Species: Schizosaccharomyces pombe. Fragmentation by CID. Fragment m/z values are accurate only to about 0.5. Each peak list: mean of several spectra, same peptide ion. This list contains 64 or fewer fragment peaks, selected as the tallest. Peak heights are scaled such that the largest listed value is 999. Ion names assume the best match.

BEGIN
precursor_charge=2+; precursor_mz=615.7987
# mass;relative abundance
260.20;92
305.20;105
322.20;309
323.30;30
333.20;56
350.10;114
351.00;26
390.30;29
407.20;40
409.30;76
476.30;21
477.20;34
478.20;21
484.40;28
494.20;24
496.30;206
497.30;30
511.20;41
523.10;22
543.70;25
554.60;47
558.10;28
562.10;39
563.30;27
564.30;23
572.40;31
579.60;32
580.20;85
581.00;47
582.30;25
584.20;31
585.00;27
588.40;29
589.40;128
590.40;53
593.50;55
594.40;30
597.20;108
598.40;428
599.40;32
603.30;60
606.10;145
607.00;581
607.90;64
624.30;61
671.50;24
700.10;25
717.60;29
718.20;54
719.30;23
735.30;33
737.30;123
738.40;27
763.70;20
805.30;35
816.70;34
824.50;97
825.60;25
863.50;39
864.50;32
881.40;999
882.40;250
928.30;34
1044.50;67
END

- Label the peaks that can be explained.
  y2-NH3+ at 305.20, y2+ at 322.20, b2+ at 350.10, b2+ M+1 at 351.00, b3+ at 407.20, y3+ at 409.30, b4+ at 494.20, y4+ at 496.30, y4+ M+1 at 497.30, b5-H2O+ at 589.40, b5-H2O+ M+1 at 590.40, prec-H2O++ at 607.00, y5+ at 624.30, b6+ at 735.30, y6+ at 737.30, y6+ M+1 at 738.40, b7-NH3+ at 805.30, y7+ at 824.50, y7+ M+1 at 825.60, y8-H2O+ at 863.50, y8+ at 881.40, y8+ M+1 at 882.40, y9+ at 1044.50

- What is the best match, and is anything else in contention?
  WYGSLQSSFR
Confidence: 99%

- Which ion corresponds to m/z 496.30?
  The peak at m/z 496.30 belongs to y4+, i.e. the last 4 residues (SSFR), charge 1+.